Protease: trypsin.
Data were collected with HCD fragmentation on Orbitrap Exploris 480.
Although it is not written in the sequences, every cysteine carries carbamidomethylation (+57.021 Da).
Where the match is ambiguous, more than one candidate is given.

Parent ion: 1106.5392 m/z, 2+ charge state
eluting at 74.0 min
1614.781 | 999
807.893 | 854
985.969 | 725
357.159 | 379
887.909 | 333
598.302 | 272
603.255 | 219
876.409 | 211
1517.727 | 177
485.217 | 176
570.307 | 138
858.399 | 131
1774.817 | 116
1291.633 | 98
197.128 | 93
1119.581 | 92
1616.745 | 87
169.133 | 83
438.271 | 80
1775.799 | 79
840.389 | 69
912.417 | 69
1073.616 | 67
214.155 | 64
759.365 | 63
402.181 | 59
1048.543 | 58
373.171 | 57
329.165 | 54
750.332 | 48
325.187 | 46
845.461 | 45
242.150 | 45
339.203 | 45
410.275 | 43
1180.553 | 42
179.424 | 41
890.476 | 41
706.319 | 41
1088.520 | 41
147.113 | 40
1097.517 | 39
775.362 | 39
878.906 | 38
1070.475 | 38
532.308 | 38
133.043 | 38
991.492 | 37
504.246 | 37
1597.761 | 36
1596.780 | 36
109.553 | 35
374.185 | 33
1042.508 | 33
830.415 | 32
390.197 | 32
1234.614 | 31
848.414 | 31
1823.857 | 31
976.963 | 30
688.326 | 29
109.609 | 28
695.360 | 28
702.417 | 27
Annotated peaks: 133.043 is immonium C(cam); 147.113 is y1; 169.133 is internal-PV-CO; 197.128 is internal-PV; 214.155 is a3; 242.150 is b3; 339.203 is b4; 357.159 is internal-PVC; 410.275 is a5; 438.271 is b5; 532.308 is y5; 570.307 is a6; 598.302 is b6; 695.360 is b7; 702.417 is y7; 759.365 is y16^2; 807.893 is y17^2; 878.906 is y18-H2O^2; 887.909 is y18^2; 890.476 is y9; 976.963 is y20-H2O^2; 985.969 is y20^2; 1042.508 is y21^2; 1048.543 is y11; 1119.581 is y12; 1234.614 is y13; 1291.633 is y14; 1517.727 is y16; 1596.780 is y17-H2O; 1597.761 is y17-NH3; 1614.781 is y17; 1774.817 is y18
Top candidate: AGIPVCPPEGDAGTGMVATNAVK, secure, 99%
Mods: only the fixed ones
Monoisotopic mass: 2211.0664 Da
Mass error: -1.1 ppm
Explained intensity: 72%
Cleavages seen: 14 of 22
Neutral mass: 2211.064 Da